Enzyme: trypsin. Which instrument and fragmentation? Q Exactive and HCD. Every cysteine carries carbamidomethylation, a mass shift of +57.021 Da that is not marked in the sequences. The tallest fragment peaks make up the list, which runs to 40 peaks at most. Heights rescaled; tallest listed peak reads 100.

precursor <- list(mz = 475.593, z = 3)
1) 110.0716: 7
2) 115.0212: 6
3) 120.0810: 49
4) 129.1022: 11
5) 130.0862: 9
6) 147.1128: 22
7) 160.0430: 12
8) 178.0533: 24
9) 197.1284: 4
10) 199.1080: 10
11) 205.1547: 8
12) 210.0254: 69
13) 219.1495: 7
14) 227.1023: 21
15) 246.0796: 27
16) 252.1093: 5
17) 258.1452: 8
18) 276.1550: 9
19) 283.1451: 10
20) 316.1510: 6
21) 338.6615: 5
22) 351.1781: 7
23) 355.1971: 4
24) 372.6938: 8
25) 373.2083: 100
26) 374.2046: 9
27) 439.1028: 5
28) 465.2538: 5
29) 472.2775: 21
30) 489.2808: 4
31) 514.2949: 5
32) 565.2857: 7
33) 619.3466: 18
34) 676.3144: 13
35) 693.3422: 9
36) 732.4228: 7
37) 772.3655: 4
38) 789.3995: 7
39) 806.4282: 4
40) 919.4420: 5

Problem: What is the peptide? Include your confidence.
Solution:
#1 VNHR(+0.98)GQLFVPEK, good, 90%

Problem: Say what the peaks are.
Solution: y1 +K 147.11, y2 +E 276.16, y3 +P 373.21, y4 +V 472.28, y5 +F 619.35, y6 +L 732.42, b3 +VNH 351.18, b5 +R(+0.98)G 565.29, b5++ 283.15, b6 +Q 693.34, b7 +L 806.43, y1-H2O 129.10, y1-NH3 130.09, y2-H2O 258.15, y3-H2O 355.20, b6-NH3 676.31, b6-NH3++ 338.66, b7-NH3 789.40, VP internal 197.13, PE-CO internal 199.11, PE internal 227.10, NH internal 252.11, H immonium 110.07, F immonium 120.08

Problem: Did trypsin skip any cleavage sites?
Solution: No.

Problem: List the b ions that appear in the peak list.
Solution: b3, b5, b6 and b7.

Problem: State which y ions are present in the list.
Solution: y1, y2, y3, y4, y5 and y6.

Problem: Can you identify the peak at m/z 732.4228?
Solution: The identity of the m/z 732.4228 peak is y6: the last 6 residues (LFVPEK), charge 1+.